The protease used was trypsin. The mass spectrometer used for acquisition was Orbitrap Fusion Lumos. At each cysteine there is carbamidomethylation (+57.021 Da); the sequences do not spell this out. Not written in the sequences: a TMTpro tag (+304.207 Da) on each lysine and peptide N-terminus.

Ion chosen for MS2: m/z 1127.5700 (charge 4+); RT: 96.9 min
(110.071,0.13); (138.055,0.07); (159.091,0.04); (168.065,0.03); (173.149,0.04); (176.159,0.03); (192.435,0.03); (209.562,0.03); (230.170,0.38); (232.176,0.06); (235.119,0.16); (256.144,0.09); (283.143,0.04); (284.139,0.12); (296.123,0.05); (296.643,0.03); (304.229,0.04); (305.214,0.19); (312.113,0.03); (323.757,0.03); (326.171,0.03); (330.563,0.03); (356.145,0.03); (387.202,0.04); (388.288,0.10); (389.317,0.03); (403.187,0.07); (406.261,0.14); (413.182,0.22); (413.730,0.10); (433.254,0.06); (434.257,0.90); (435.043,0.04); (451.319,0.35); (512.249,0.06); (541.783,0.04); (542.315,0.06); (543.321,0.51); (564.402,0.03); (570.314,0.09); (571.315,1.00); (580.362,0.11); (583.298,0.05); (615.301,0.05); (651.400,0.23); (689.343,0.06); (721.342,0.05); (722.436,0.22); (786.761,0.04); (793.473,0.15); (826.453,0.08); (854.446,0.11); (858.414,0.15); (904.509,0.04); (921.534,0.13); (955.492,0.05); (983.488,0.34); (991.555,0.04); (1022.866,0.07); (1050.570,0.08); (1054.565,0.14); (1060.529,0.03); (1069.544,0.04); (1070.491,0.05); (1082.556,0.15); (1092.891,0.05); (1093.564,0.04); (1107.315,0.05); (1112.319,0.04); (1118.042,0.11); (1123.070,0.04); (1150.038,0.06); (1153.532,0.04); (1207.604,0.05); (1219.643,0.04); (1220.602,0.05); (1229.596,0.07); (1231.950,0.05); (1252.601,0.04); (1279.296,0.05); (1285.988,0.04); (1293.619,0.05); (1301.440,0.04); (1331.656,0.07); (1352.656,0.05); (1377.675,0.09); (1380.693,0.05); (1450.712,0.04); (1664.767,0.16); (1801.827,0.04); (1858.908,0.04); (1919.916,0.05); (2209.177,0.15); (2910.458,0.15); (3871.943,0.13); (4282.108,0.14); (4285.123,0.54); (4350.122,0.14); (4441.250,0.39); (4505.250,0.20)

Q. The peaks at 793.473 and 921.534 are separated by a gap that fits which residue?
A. Observed 128.061, residue mass 128.059, matched to glutamine (Q).

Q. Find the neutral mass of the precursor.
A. The m/z less the proton mass (1.00728), all multiplied by 4, is 4506.251 Da.

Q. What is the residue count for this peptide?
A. Number of residues: 29.

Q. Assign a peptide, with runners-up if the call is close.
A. EHPWEVM[+15.9949]PDLYFYRDPEEIEKEEQAAAEK
Confidence: confident

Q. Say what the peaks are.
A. 451.32 [y1], 580.36 [y2], 651.40 [y3], 722.44 [y4], 793.47 [y5], 921.53 [y6], 1050.57 [y7], 2209.18 [y14], 1022.87 [y20 3+], 1093.56 [y22 3+], 434.26 [b1], 571.32 [b2], 854.45 [b4], 983.49 [b5], 1082.56 [b6], 541.78 [b6 2+], 1229.60 [b7], 615.30 [b7 2+], 721.34 [b9 2+], 1150.04 [b15 2+], 904.51 [y6-NH3], 1377.68 [b9-CH4SO], 1919.92 [b26-H2O 2+], 406.26 [a1], 543.32 [a2], 826.45 [a4], 955.49 [a5], 1054.57 [a6], 1123.07 [precursor-H2O 4+], 235.12 [internal HP], 256.14 [internal PW-CO], 284.14 [internal PW], 326.17 [internal PDL], 356.15 [internal PEE], 413.18 [internal PWE], 512.25 [internal PWEV], 110.07 [immonium H], 159.09 [immonium W], 305.21 [cleaved tag]

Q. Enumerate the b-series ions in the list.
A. b1, b2, b4, b5, b6, b7, b9 and b15.

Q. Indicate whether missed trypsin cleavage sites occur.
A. The count is 2, after R14 and K21.

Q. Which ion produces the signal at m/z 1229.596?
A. It is b7 at m/z 1229.596: the first 7 residues (EHPWEVM), charge 1+.